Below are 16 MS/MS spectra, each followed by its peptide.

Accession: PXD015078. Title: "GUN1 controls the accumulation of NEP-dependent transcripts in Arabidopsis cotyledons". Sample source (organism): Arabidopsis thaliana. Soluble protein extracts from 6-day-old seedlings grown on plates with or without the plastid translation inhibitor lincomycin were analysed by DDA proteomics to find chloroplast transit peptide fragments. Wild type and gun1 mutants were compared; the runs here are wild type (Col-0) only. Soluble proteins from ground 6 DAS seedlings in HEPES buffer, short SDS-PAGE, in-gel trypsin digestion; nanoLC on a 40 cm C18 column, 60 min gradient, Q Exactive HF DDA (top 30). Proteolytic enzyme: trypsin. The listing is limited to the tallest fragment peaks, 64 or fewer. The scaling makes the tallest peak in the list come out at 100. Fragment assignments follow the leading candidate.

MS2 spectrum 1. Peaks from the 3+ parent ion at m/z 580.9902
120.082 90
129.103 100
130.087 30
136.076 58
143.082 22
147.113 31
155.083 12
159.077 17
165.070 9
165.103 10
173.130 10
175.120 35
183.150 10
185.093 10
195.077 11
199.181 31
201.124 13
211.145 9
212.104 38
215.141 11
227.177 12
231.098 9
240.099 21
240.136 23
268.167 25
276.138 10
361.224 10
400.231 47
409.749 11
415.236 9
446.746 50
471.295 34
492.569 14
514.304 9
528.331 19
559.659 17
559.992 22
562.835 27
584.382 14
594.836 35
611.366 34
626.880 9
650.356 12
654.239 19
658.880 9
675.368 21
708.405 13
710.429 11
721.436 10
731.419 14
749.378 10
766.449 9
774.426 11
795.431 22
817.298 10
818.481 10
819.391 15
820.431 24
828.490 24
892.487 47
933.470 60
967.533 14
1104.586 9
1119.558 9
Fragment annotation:
ion	m/z
y1 +R	175.120
y3 +PQ	400.231
y4 +K	528.331
y5 +M(ox)	675.368
y6 +V	774.426
y10^2	594.836
y11^2 +K	658.880
b6	650.356
b9 +GLF	967.533
y5-64	611.366
y10-64^2	562.835
y11-64^2	626.880
b2-18	165.070
a2	155.083
a3	268.167
p-64^3	559.659
int. PGLF	415.236
int. PGLFV	514.304
immonium F	120.082
p-64^3 isotope	559.992
Sequence: (pyro)-QAIEKPGLFVM(ox)KPQR
Est. probability: 0.99
Share of listed intensity explained: 33%; Backbone bonds with an ion: 8 of 14; Precursor neutral mass: 1739.949 Da

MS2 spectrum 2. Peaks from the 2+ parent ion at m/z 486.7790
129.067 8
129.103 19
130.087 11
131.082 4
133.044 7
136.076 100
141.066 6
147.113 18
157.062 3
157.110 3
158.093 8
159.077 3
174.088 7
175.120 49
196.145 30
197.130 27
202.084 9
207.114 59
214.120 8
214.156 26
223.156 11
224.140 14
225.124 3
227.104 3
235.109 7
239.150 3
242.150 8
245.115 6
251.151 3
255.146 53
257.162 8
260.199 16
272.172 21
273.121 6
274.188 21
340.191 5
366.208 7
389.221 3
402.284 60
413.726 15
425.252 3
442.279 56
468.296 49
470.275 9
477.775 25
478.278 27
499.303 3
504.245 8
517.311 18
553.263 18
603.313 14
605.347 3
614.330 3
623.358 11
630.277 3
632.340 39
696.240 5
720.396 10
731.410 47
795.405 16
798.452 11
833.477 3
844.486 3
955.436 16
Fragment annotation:
ion	m/z
y1 +K	147.113
y3 +VR	402.284
y4 +D	517.311
y5 +D	632.340
y6 +V	731.410
y6^2	366.208
y7 +L	844.486
b2 +QL	242.150
b7^2	413.726
y1-18	129.103
y1-17	130.087
y4-18	499.303
y5-18	614.330
b2-18	224.140
b2-17	225.124
b5-18	553.263
a2	214.156
p-18^2	477.775
p-18^2 isotope	478.278
Sequence: QLVDDVRK
Est. probability: 0.99
Share of listed intensity explained: 34%; Backbone bonds with an ion: 6 of 7; Precursor neutral mass: 971.543 Da

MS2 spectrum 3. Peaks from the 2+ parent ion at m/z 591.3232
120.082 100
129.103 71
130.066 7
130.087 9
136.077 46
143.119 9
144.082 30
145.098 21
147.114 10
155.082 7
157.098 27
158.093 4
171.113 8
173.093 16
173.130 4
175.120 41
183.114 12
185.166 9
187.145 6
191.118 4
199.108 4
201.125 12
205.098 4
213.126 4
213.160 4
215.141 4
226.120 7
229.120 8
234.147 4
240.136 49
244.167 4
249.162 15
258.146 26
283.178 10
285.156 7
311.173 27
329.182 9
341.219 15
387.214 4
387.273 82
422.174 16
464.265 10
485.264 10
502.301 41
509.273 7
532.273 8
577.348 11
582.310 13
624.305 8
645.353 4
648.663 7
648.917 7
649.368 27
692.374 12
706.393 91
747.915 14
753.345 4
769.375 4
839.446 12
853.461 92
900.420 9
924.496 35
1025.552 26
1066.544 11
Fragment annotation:
ion	m/z
y1 +R	175.120
y3 +LV	387.273
y4 +D	502.301
y5 +F	649.368
y6 +G	706.393
y7 +F	853.461
y8 +A	924.496
y9 +T	1025.552
b2 +GV	157.098
b3 +T	258.146
b4 +A	329.182
y1-17	158.093
b3-18	240.136
b4-18	311.173
a2	129.103
int. TA-28	145.098
int. TA-18	155.082
int. TA	173.093
int. VT-28	173.130
int. VT-18	183.114
int. LV-28	185.166
int. VT	201.125
int. FG	205.098
int. LV	213.160
int. DL	229.120
immonium F	120.082
Sequence: GVTAFGFDLVR
Est. probability: 0.99
Share of listed intensity explained: 69%; Backbone bonds with an ion: 8 of 10; Precursor neutral mass: 1180.632 Da

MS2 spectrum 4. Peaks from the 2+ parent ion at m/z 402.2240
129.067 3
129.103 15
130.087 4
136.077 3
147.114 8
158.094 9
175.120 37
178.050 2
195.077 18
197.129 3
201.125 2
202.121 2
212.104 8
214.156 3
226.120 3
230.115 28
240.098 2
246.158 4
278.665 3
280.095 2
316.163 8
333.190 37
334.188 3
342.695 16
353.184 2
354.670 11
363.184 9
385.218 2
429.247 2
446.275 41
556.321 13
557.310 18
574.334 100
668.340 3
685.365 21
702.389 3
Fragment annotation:
ion	m/z
y1 +R	175.120
y2 +A	246.158
y3 +S	333.190
y4 +I	446.275
y5 +Q	574.334
y6 +Q	702.389
b2 +TQ	230.115
y1-17	158.094
y3-17	316.163
y4-17	429.247
y5-18	556.321
y5-17	557.310
y5-18^2	278.665
y6-17	685.365
y6-18^2	342.695
b2-18	212.104
a2	202.121
int. IS	201.125
Sequence: TQQISAR
Est. probability: 0.99
Share of listed intensity explained: 78%; Backbone bonds with an ion: 6 of 6; Precursor neutral mass: 802.433 Da

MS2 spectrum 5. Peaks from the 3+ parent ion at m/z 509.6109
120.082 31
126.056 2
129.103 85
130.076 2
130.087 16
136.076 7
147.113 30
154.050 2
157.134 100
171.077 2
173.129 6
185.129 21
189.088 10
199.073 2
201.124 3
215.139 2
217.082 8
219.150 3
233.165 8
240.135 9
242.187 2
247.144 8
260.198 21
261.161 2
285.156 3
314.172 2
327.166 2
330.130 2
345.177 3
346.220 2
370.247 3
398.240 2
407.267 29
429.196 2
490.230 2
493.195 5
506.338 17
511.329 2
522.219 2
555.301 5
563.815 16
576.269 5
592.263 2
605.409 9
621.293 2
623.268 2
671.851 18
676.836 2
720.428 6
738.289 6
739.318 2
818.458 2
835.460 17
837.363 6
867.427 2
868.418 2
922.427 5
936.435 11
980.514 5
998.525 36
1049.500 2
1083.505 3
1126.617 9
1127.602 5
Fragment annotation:
ion	m/z
y1 +K	147.113
y2 +L	260.198
y3 +F	407.267
y4 +V	506.338
y5 +V	605.409
y6 +D	720.428
y7 +D	835.460
y8 +Y	998.525
y9 +K	1126.617
y9^2	563.815
y11^2 +SE	671.851
b2 +AL	185.129
b8	922.427
y1-18	129.103
y1-17	130.087
y2-18	242.187
y8-18	980.514
y9-17^2	555.301
a2	157.134
int. LS-28	173.129
int. SE-28	189.088
int. SE-18	199.073
int. LS	201.124
int. SE	217.082
int. VF-28	219.150
int. FL-28	233.165
int. VF	247.144
int. FL	261.161
int. DVV	314.172
int. SEK-18	327.166
int. DDV	330.130
int. SEK	345.177
int. YDDV	493.195
int. KYDD	522.219
immonium F	120.082
immonium Y	136.076
Sequence: ALSEKYDDVVFLK
Est. probability: 0.99
Share of listed intensity explained: 86%; Backbone bonds with an ion: 10 of 12; Precursor neutral mass: 1525.811 Da

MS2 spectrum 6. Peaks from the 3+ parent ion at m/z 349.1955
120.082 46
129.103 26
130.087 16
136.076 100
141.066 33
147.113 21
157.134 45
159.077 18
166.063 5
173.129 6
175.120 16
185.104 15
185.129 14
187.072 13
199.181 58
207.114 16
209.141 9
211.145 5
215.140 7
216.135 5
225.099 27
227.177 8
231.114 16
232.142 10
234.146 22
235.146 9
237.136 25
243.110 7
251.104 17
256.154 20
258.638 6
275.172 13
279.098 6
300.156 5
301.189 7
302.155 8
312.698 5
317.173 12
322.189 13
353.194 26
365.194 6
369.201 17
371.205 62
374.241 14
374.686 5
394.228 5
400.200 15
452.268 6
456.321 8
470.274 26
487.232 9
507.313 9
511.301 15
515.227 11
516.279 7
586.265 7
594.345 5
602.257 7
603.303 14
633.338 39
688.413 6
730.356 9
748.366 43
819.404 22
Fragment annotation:
ion	m/z
y1 +K	147.113
y2 +S	234.146
y3 +H	371.205
y4 +V	470.274
y5 +Y	633.338
y5^2	317.173
y6 +D	748.366
y6^2	374.686
y7 +A	819.404
b2 +LL	227.177
y1-18	129.103
y1-17	130.087
y2-18	216.135
y3-18	353.194
y4-18	452.268
y6-18	730.356
a2	199.181
int. LA-28	157.134
int. AD-28	159.077
int. LA	185.129
int. AD	187.072
int. VH-28	209.141
int. HS	225.099
int. VH	237.136
int. DY-28	251.104
int. DY	279.098
int. LAD	300.156
int. YVH	400.200
int. YVHS	487.232
int. DYVH	515.227
immonium Y	136.076
Sequence: LLADYVHSK
Est. probability: 0.99
Share of listed intensity explained: 65%; Backbone bonds with an ion: 7 of 8; Precursor neutral mass: 1044.565 Da

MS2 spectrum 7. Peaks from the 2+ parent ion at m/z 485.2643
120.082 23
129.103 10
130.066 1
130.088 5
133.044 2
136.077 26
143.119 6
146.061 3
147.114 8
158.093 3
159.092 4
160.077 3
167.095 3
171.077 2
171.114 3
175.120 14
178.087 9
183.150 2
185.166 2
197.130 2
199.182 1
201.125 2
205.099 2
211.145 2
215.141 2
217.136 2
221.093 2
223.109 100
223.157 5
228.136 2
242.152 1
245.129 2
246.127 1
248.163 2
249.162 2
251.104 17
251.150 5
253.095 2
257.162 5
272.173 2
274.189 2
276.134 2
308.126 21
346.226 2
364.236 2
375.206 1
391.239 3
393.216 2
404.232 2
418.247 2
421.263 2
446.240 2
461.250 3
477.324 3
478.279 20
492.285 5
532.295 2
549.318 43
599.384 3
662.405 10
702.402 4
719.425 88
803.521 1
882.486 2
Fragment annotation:
ion	m/z
y1 +R	175.120
y2 +V	274.189
y3 +F	421.263
y4 +G	478.279
y5 +A	549.318
y6 +L	662.405
y7 +G	719.425
y8 +Y	882.486
b2 +SY	251.104
b3 +G	308.126
y1-17	158.093
y2-17	257.162
y3-17	404.232
y4-17	461.250
y5-17	532.295
y7-17	702.402
a2	223.109
int. GL-28	143.119
int. GL	171.114
int. GF	205.099
int. YG	221.093
int. GLA	242.152
int. AGF	276.134
int. AGFV	375.206
immonium F	120.082
immonium Y	136.077
Sequence: SYGLAGFVR
Est. probability: 0.99
Share of listed intensity explained: 79%; Backbone bonds with an ion: 8 of 8; Precursor neutral mass: 968.514 Da

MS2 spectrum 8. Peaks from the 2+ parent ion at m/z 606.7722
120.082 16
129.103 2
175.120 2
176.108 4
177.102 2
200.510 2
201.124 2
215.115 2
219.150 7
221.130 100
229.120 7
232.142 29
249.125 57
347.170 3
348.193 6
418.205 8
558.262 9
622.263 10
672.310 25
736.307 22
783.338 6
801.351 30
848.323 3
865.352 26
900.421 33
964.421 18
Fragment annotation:
ion	m/z
y1 +R	175.120
y2 +G	232.142
y3 +D	347.170
y4 +A	418.205
y6 +GM(ox)	622.263
y7 +N	736.307
y8 +E	865.352
y9 +V	964.421
b2 +TF	249.125
b3 +V	348.193
y2-17	215.115
y6-64	558.262
y7-64	672.310
y8-64	801.351
y8-17	848.323
y9-64	900.421
a2	221.130
int. VE-28	201.124
int. VE	229.120
immonium F	120.082
Sequence: TFVENGM(ox)ADGR
Est. probability: 0.99
Share of listed intensity explained: 95%; Backbone bonds with an ion: 8 of 10; Precursor neutral mass: 1211.530 Da

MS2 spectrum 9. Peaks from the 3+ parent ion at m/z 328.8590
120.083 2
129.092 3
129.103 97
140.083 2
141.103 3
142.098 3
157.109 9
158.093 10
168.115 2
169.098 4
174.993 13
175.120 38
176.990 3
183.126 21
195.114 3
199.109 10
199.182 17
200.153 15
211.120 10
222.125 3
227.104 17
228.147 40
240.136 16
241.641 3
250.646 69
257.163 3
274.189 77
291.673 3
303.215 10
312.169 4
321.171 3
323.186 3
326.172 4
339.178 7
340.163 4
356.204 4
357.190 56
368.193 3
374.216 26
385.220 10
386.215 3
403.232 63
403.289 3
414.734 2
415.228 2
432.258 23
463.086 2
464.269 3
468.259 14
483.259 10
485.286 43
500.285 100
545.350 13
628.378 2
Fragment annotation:
ion	m/z
y1 +R	175.120
y2 +V	274.189
y3 +E	403.232
y4 +P	500.285
y4^2	250.646
y5 +K	628.378
y7^2 +AE	414.734
b2 +RA	228.147
b3 +E	357.190
b4 +K	485.286
b5^2 +P	291.673
y1-18	157.109
y1-17	158.093
y2-17	257.163
y3-18	385.220
y4-17	483.259
y4-18^2	241.641
b2-17	211.120
b3-18	339.178
b3-17	340.163
b4-17	468.259
a2	200.153
p-17^3	323.186
int. PE-28	199.109
int. PE	227.104
int. PEV	326.172
Sequence: RAEKPEVR
Est. probability: 0.99
Share of listed intensity explained: 68%; Backbone bonds with an ion: 7 of 7; Precursor neutral mass: 983.555 Da

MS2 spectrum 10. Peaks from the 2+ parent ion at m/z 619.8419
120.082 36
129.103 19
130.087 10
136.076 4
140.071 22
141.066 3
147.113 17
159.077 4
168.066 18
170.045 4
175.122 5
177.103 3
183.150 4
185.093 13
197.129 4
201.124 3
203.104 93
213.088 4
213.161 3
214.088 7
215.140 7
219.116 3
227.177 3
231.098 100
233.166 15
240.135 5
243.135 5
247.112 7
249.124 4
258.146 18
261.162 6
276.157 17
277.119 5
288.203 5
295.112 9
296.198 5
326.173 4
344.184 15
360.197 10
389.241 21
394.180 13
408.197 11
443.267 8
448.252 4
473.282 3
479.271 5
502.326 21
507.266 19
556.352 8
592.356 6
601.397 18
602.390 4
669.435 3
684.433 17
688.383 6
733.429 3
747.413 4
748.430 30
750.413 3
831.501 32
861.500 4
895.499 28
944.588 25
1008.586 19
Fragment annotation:
ion	m/z
y1 +K	147.113
y2 +E	276.157
y3 +I	389.241
y4 +L	502.326
y5 +V	601.397
y6 +M(ox)	748.430
y7 +F	895.499
y7^2	448.252
y8 +L	1008.586
b2 +TE	231.098
b3 +L	344.184
y1-18	129.103
y1-17	130.087
y2-18	258.146
y6-64	684.433
y7-64	831.501
y8-64	944.588
b2-18	213.088
b3-18	326.173
a2	203.104
int. VL	213.161
int. EL-28	215.140
int. M(ox)V-28	219.116
int. LI	227.177
int. LF-28	233.166
int. EL	243.135
int. M(ox)V	247.112
int. LF	261.162
int. FM(ox)	295.112
int. M(ox)VL	360.197
int. FM(ox)V	394.180
int. LFM(ox)	408.197
int. M(ox)VLI	473.282
int. LFM(ox)V	507.266
immonium F	120.082
Sequence: TELFM(ox)VLIEK
Est. probability: 0.99
Share of listed intensity explained: 80%; Backbone bonds with an ion: 8 of 9; Precursor neutral mass: 1237.669 Da

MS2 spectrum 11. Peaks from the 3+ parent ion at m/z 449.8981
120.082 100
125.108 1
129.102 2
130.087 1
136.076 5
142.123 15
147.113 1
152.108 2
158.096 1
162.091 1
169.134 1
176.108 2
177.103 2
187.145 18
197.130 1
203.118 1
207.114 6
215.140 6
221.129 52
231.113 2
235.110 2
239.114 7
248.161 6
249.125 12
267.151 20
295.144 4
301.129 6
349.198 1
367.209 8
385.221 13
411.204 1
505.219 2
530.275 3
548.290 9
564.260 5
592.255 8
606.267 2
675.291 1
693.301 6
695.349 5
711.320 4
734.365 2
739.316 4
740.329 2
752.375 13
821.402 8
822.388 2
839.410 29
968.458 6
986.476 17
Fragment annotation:
ion	m/z
y1 +K	147.113
y2 +T	248.161
y3 +H	385.221
y4 +Y	548.290
y5 +F	695.349
y6 +G	752.375
y7 +S	839.410
y8 +F	986.476
b2 +IT	215.140
y1-18	129.102
y1-17	130.087
y3-18	367.209
y4-18	530.275
y6-18	734.365
y7-18	821.402
y7-17	822.388
y7-18^2	411.204
y8-18	968.458
b2-18	197.130
a2	187.145
int. FS-28	207.114
int. TF-28	221.129
int. TF-18	231.113
int. FS	235.110
int. HT	239.114
int. TF	249.125
int. FF-28	267.151
int. FF	295.144
int. YH	301.129
int. GFYH	505.219
immonium F	120.082
immonium Y	136.076
Sequence: ITFFSGFYHTK
Est. probability: 0.99
Share of listed intensity explained: 86%; Backbone bonds with an ion: 9 of 10; Precursor neutral mass: 1346.672 Da

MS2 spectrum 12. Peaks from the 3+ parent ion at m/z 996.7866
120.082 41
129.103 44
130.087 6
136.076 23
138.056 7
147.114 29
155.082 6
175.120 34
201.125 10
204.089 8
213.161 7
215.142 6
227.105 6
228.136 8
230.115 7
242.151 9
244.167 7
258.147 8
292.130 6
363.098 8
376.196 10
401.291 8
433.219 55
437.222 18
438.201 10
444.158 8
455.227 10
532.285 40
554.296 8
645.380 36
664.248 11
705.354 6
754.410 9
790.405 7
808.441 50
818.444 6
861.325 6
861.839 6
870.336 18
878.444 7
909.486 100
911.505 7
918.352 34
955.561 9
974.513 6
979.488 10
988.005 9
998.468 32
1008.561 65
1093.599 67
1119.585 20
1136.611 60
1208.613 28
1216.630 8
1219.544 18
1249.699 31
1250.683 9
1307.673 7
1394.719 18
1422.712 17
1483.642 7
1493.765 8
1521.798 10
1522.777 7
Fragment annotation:
ion	m/z
y1 +R	175.120
y4 +GSG	376.196
y5 +G	433.219
y6 +V	532.285
y7 +I	645.380
y8 +Y	808.441
y9 +T	909.486
y10 +V	1008.561
y11 +Q	1136.611
y12 +L	1249.699
y15 +DSA	1522.777
b4	437.222
b8	918.352
b16^2	870.336
y11-17	1119.585
b16-18^2	861.325
a2	201.125
int. PG	155.082
int. IV	213.161
int. QV	228.136
int. LQ	242.151
int. GFS	292.130
int. SC(cam)D	363.098
int. PGFSC(cam)D	664.248
immonium F	120.082
immonium Y	136.076
Sequence: IDAHSM(ox)C(cam)SPGFSC(cam)DSALQVTYIVGGSGR
Est. probability: 0.90
Share of listed intensity explained: 59%; Backbone bonds with an ion: 13 of 27; Precursor neutral mass: 2987.338 Da

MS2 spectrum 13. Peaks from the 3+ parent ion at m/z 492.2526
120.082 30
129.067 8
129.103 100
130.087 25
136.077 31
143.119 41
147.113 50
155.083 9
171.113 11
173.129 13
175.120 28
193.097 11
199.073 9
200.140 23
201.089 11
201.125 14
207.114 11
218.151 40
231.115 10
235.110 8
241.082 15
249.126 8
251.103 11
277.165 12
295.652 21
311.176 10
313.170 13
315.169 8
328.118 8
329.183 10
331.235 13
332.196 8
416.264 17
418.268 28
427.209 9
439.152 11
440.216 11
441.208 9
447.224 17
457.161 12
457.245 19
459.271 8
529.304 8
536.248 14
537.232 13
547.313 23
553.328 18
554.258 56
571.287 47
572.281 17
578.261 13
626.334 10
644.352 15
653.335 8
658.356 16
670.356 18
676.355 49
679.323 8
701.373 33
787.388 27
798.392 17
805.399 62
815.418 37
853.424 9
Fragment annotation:
ion	m/z
y1 +K	147.113
y2 +A	218.151
y3 +L	331.235
y4 +S	418.268
y5 +E	547.313
y6 +E	676.355
y7 +E	805.399
b2 +KA	200.140
b3 +E	329.183
b4 +Q	457.245
b5 +N	571.287
b6 +V	670.356
y1-18	129.103
y1-17	130.087
y2-17	201.125
y5-18	529.304
y7-18	787.388
b3-18	311.176
b4-17	440.216
b5-17	554.258
b6-17	653.335
int. AE	201.089
Sequence: KAEQNVEEESLAK
Est. probability: 0.99
Share of listed intensity explained: 51%; Backbone bonds with an ion: 11 of 12; Precursor neutral mass: 1473.736 Da

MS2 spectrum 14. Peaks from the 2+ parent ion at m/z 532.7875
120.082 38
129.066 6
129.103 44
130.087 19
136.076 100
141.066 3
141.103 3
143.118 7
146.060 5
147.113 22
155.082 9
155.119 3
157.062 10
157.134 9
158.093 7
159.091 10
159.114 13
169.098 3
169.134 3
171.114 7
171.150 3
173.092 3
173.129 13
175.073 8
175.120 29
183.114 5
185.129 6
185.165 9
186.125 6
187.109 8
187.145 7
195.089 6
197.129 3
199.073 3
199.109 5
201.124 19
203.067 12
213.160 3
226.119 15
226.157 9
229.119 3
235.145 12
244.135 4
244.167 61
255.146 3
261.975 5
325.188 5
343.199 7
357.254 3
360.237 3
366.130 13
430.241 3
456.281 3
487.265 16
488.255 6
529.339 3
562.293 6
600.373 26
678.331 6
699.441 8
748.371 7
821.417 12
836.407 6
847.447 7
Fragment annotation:
ion	m/z
y1 +K	147.113
y2 +P	244.167
y3 +I	357.254
y5 +TA	529.339
y6 +A	600.373
y7 +V	699.441
b2 +SD	203.067
b3 +Y	366.130
b8	821.417
y1-18	129.103
y1-17	130.087
y2-18	226.157
a2	175.073
int. VATA	343.199
immonium Y	136.076
Sequence: SDYVATAIPK
Est. probability: 0.99
Share of listed intensity explained: 48%; Backbone bonds with an ion: 7 of 9; Precursor neutral mass: 1063.560 Da

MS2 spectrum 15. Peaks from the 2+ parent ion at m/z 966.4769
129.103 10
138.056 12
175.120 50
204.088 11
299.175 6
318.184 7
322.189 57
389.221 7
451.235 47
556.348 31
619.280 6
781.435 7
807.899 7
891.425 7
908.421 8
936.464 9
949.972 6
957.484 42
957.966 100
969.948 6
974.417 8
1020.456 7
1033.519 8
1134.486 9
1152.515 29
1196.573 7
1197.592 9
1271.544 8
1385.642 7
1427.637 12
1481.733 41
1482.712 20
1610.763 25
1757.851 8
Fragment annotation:
ion	m/z
y1 +R	175.120
y2 +F	322.189
y3 +E	451.235
y7	908.421
y14^2	807.899
b3 +FGL	318.184
b4 +A	389.221
b8	781.435
b14	1481.733
b15 +E	1610.763
b16 +F	1757.851
y8-17	1020.456
y9-17	1134.486
y10-17	1271.544
y12-17	1427.637
p-18^2	957.484
p-17^2	957.966
Sequence: FGLAVGVHNEEGRDEFR
Est. probability: 0.90
Share of listed intensity explained: 70%; Backbone bonds with an ion: 7 of 16; Precursor neutral mass: 1930.939 Da

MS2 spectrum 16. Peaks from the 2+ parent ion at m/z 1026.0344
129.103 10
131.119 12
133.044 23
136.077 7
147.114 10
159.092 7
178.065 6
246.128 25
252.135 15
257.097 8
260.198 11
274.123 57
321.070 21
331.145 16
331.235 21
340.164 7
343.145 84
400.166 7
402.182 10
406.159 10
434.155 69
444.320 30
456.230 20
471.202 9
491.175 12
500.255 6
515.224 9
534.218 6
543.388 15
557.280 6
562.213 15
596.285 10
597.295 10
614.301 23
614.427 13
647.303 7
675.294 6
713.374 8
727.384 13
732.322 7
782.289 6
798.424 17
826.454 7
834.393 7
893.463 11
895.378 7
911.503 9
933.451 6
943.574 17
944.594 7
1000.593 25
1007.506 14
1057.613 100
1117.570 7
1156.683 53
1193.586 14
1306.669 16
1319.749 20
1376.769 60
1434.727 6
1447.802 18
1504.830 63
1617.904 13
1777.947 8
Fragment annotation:
ion	m/z
y1 +K	147.114
y2 +L	260.198
y3 +A	331.235
y4 +I	444.320
y5 +V	543.388
y6 +A	614.427
y9 +PTM	943.574
y10 +G	1000.593
y11 +G	1057.613
y12 +V	1156.683
y13 +Y	1319.749
y14 +G	1376.769
y15 +A	1447.802
y16 +G	1504.830
y17 +I	1617.904
y18 +C(cam)	1777.947
b2 +IC(cam)	274.123
b3 +C(cam)	434.155
b6 +IGA	675.294
b7 +G	732.322
b8 +Y	895.378
y1-18	129.103
a2	246.128
a3	406.159
a6	647.303
int. C(cam)C(cam)	321.070
int. C(cam)IG	331.145
int. C(cam)IGA	402.182
int. C(cam)C(cam)IG	491.175
int. PTMAV	500.255
immonium C(cam)	133.044
immonium Y	136.077
Sequence: IC(cam)C(cam)IGAGYVGGPTMAVIALK
Est. probability: 0.99
Share of listed intensity explained: 66%; Backbone bonds with an ion: 16 of 19; Precursor neutral mass: 2050.054 Da